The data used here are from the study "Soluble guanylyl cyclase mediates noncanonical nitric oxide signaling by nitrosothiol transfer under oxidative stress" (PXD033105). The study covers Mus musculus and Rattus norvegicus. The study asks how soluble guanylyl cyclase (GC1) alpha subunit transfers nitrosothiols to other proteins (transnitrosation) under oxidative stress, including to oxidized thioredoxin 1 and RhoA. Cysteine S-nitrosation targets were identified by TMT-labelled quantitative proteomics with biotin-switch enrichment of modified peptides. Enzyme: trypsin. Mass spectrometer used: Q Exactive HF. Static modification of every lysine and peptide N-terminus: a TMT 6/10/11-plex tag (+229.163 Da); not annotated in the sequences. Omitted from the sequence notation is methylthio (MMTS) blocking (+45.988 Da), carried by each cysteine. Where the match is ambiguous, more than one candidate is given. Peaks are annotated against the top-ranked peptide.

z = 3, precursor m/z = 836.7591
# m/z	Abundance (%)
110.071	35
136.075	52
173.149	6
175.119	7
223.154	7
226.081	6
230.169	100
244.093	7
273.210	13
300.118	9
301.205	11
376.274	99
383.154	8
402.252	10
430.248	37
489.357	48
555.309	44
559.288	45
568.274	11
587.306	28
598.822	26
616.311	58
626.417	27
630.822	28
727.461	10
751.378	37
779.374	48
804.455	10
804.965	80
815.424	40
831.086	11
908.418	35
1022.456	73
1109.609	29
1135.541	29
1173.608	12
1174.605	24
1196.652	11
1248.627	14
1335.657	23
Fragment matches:
  376.27 y1 +K
  489.36 y2 +I
  626.42 y3 +H
  727.46 y4 +T
  1173.61 y8
  587.31 y8++
  630.82 y9++ +S
  301.21 b1 +A
  430.25 b2 +E
  559.29 b3 +E
  616.31 b4 +G
  779.37 b5 +Y
  908.42 b6 +E
  1022.46 b7 +N
  1135.54 b8 +L
  1248.63 b9 +L
  1335.66 b10 +S
  1109.61 y8-CH4SO
  555.31 y8-CH4SO++
  598.82 y9-CH4SO++
  273.21 a1
  402.25 a2
  751.38 a5
  815.42 precursor-CH4SO+++
  831.09 precursor-NH3+++
  226.08 int EN-H2O
  244.09 int EN
  300.12 int PSD
  110.07 immonium H
  136.08 immonium Y
  230.17 cleaved tag
Ranked matches:
1. AEEGYENLLSPSDM[Oxidation]THIK - 99%
Modified residues: oxidation on M14 | Precursor mass error: -2.6 ppm | Explained intensity: 86% | Bonds covered: 14 of 17 | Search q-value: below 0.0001 | Protein: Alpha-2-macroglobulin receptor-associated protein (Lrpap1, Q99068) | Location: 199-216 | Protein's organism: Rattus norvegicus